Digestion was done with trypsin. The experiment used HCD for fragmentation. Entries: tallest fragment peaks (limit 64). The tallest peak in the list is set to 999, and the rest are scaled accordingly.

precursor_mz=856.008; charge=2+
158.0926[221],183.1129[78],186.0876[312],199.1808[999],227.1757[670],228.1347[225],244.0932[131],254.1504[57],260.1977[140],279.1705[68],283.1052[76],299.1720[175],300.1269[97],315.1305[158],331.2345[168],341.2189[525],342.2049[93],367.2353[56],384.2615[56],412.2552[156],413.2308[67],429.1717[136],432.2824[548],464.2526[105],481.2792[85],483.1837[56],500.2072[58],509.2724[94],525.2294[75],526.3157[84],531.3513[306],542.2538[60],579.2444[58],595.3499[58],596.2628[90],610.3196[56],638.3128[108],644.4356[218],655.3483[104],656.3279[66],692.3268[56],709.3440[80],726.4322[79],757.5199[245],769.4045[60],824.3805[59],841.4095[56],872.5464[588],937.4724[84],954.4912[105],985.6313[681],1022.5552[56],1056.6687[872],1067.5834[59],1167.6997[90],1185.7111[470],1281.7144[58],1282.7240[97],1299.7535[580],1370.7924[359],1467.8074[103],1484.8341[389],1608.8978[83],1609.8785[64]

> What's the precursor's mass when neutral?
M = (m/z − 1.00728) × 2 = 1710.001 Da.

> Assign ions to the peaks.
260.1977 y2 +IK, 331.2345 y3 +A, 432.2824 y4 +T, 531.3513 y5 +V, 644.4356 y6 +L, 757.5199 y7 +L, 872.5464 y8 +D, 985.6313 y9 +L, 1056.6687 y10 +A, 1185.7111 y11 +E, 1299.7535 y12 +N, 1370.7924 y13 +A, 1484.8341 y14 +N, 227.1757 b2 +IL, 341.2189 b3 +N, 412.2552 b4 +A, 655.3483 b6 +NE, 954.4912 b9 +ALD, 1067.5834 b10 +L, 1167.6997 y11-H2O, 1282.7240 y12-NH3, 1467.8074 y14-NH3, 509.2724 b5-NH3, 638.3128 b6-NH3, 937.4724 b9-NH3, 199.1808 a2, 384.2615 a4, 158.0926 int(NA-CO), 186.0876 int(NA), 228.1347 int(LN), 244.0932 int(NE), 299.1720 int(LNA), 315.1305 int(ANE), 342.2049 int(LDL), 429.1717 int(NANE)

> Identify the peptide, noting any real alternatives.
- ILNANEALDLLVTAIK (99%)

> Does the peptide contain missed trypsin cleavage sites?
No, none.